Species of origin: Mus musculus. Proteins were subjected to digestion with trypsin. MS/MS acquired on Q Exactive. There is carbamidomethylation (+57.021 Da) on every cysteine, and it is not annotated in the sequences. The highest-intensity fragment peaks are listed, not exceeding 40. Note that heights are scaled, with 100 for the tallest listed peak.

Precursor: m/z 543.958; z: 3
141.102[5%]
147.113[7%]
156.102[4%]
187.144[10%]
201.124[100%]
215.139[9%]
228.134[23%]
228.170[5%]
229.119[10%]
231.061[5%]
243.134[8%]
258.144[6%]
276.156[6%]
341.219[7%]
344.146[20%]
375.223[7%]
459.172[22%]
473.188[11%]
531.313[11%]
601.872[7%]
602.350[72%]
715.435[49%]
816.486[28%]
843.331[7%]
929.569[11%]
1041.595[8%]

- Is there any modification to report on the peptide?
  Yes. Modification entry: formylation on K11.

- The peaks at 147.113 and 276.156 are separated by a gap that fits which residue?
  The observed gap, 129.043, agrees with the residue mass of glutamate (E), 129.043.

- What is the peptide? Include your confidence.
  DIDDLELTLAK(fo)VEK
Posterior probability: 0.90

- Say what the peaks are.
  y1	147.113
internal LT-CO	187.144
a2	201.124
internal LT	215.139
internal AK(fo)	228.134
b2	229.119
internal DD	231.061
internal LE	243.134
y2-H2O	258.144
y2	276.156
internal LAK(fo)	341.219
b3	344.146
y3	375.223
b4	459.172
internal DDLE	473.188
y4	531.313
y5	602.350
y6	715.435
y7	816.486
y8	929.569

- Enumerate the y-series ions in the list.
  y1, y2, y3, y4, y5, y6, y7 and y8.